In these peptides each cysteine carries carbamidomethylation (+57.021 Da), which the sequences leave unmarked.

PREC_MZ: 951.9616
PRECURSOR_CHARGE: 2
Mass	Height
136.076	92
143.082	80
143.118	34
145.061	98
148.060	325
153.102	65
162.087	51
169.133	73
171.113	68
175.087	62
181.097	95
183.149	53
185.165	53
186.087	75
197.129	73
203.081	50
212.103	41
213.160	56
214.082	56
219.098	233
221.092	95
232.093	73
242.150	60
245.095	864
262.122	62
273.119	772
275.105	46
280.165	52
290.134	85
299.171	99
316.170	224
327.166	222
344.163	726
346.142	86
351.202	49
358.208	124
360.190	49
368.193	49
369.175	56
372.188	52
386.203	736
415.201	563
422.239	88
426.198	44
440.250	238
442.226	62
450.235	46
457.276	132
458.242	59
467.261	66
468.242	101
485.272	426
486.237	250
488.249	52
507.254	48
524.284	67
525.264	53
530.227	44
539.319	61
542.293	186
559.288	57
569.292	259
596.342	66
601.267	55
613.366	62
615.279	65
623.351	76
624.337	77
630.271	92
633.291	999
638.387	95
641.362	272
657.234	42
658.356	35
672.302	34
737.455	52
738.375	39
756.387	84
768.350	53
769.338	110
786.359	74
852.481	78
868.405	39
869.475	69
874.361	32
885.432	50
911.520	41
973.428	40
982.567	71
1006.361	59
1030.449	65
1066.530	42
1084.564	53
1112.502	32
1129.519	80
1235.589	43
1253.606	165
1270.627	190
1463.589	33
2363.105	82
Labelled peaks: [(143.082, "AA internal"), (143.118, "VA-CO internal"), (145.061, "b2"), (148.060, "y1"), (171.113, "VA internal"), (185.165, "LV-CO internal"), (186.087, "GQ internal"), (213.160, "LV internal"), (219.098, "y2"), (242.150, "QL internal"), (245.095, "PM(ox) internal"), (273.119, "b3"), (290.134, "y3"), (299.171, "GQL internal"), (344.163, "PM(ox)V internal"), (358.208, "a4"), (368.193, "b4-H2O"), (369.175, "b4-NH3"), (386.203, "b4"), (415.201, "PM(ox)VA internal"), (442.226, "VDLN internal"), (457.276, "a5"), (467.261, "b5-H2O"), (468.242, "b5-NH3"), (485.272, "b5"), (486.237, "PM(ox)VAA internal"), (524.284, "b6-H2O"), (525.264, "b6-NH3"), (542.293, "b6"), (569.292, "y6-CH4SO"), (613.366, "a7"), (615.279, "y6-H2O"), (623.351, "b7-H2O"), (624.337, "b7-NH3"), (633.291, "y6"), (641.362, "b7"), (738.375, "b8-H2O"), (756.387, "b8"), (869.475, "b9"), (1084.564, "b11"), (1129.519, "y11-H2O"), (1253.606, "b13-NH3"), (1270.627, "b13")]
Assignment: SGQLVGVDLNTGEPM(ox)VAAE
Match probability: 0.99
Modifications: oxidation on M15
Chemical formula: C79H131N21O31S
Calculated monoisotopic mass: 1901.9041 Da
Mass error: +2.4 ppm
Bonds covered: 13 of 18
Precursor neutral mass: 1901.909 Da
Residues the ladder does not order: S1-G2, N10-T11, G12-E13, P14-V16

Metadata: Origin (species): Homo sapiens. The study maps phosphorylation sites on recombinant human Sgk3 kinase purified from two expression hosts, insect Sf9 cells and human HEK 293T cells, to check stimulation loop, turn motif and hydrophobic motif phosphorylation. Each purified protein was digested with GluC and analysed by LC-MS/MS. Affinity- and ion-exchange-purified Sgk3 was reduced, alkylated with iodoacetamide, digested with GluC in urea/ammonium bicarbonate, and desalted on C18 stagetips. Nano-LC on a C18 column with a 60 min gradient, then data-dependent HCD on a Q Exactive HF or HF-X. Conditions of this sample: strain: HEK 293T cells (expression host); material: purified recombinant Sgk3 protein; extract: GluC digest. Protease used: Glu-C. These are deconvoluted peaks, so an ion of higher charge, the precursor included, can appear at its 1+ m/z.